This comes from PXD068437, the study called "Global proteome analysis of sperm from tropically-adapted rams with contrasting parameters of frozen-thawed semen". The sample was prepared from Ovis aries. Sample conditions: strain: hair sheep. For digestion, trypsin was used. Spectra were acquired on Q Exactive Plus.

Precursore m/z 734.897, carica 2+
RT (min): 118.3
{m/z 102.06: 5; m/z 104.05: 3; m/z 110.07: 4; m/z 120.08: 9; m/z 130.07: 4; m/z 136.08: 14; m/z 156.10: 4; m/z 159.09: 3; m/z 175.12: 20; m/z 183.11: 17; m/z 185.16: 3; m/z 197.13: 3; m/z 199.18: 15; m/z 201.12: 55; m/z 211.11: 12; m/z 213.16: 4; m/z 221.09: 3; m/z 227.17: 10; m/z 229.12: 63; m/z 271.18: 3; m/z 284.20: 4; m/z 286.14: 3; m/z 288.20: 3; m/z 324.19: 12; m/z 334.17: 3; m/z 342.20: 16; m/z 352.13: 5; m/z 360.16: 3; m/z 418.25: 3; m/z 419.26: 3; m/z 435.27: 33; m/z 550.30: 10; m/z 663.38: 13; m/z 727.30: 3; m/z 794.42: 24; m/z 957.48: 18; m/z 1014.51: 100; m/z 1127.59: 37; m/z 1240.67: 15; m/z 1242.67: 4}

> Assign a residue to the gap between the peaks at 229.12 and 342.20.
Measured gap 113.08 versus residue mass 113.08: a match to leucine or isoleucine (L/I).

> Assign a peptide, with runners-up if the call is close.
1. EVLLGYMLDFIR - 99%

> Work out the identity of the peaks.
175.12 y1; 288.20 y2; 435.27 y3; 550.30 y4; 663.38 y5; 794.42 y6; 957.48 y7; 1014.51 y8; 1127.59 y9; 1240.67 y10; 229.12 b2; 342.20 b3; 271.18 y2-NH3; 418.25 y3-NH3; 211.11 b2-H2O; 324.19 b3-H2O; 102.06 a1; 201.12 a2; 185.16 int. VL-CO; 199.18 int. LL-CO; 213.16 int. VL; 221.09 int. GY; 227.17 int. LL; 284.20 int. LLG; 334.17 int. LGY; 352.13 int. GYM; 360.16 int. MLD; 104.05 immonium M; 120.08 immonium F; 136.08 immonium Y

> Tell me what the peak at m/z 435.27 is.
The ion y3 accounts for m/z 435.27: the last 3 residues (FIR), charge 1+.

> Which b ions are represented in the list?
b2 and b3.

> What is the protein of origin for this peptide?
Maestro heat like repeat family member 2B (MROH2B, A0AC11B5U8), residues 780 to 791; it is shared, with other genes numbering 1.